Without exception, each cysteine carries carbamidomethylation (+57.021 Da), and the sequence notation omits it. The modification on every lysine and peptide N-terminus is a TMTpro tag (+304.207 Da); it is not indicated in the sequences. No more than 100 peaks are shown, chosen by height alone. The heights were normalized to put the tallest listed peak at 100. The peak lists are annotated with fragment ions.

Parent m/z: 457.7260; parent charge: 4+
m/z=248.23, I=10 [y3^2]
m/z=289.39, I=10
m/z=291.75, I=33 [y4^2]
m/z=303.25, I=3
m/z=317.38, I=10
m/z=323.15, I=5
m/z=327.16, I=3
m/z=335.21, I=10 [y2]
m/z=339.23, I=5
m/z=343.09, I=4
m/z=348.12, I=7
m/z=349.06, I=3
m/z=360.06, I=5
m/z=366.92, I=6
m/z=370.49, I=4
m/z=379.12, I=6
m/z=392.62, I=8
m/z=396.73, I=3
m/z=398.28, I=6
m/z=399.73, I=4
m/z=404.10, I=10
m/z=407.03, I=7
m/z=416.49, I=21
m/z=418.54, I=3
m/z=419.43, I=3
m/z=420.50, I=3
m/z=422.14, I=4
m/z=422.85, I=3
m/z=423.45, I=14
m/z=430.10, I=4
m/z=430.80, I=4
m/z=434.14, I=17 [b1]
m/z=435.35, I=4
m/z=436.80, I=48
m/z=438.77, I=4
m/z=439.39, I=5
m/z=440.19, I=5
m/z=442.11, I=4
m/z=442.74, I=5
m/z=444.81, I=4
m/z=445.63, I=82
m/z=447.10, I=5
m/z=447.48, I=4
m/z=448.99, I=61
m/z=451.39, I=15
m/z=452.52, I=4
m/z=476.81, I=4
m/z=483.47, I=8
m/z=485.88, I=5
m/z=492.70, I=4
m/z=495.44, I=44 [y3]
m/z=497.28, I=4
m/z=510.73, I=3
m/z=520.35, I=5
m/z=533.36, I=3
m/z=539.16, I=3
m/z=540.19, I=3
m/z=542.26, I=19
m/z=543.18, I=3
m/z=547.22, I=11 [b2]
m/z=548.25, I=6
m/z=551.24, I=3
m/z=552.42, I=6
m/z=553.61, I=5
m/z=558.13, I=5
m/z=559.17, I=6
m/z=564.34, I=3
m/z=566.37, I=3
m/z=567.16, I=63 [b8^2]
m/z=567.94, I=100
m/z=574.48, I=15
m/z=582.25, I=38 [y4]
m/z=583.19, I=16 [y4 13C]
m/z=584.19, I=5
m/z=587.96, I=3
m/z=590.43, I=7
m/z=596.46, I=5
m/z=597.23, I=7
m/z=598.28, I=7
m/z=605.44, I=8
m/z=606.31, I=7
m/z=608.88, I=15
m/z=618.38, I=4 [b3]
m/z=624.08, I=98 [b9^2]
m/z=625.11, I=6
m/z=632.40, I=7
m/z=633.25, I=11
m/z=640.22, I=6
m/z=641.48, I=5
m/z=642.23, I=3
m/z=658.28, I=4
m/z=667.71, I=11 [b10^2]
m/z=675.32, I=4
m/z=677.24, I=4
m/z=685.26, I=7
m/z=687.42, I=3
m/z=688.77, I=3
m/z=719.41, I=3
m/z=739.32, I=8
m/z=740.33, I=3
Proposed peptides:
* ELAGHTGYLSCCR [near certain]
Mass error: +1.1 ppm
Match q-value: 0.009
Source protein: Guanine nucleotide-binding protein G(I)/G(S)/G(T) subunit beta-1 (Gnb1, P62874)
Residues: 138-150
Protein's organism: Mus musculus
Observed mass: 1826.875 Da
Order not fixed by the main ion series: G4-Y8, C12-R13

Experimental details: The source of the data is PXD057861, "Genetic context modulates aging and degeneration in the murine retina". Species: Mus musculus. Conditions of this sample: material: retina; mixed conditions: nine mouse strains at 4, 12 and 18 months, both sexes, plus pooled carrier channel. Peptides were produced with trypsin as the protease. Peptides were fragmented with CID and the spectra were recorded on Orbitrap Eclipse. Fragments were measured at unit resolution, so match them within 0.5 m/z.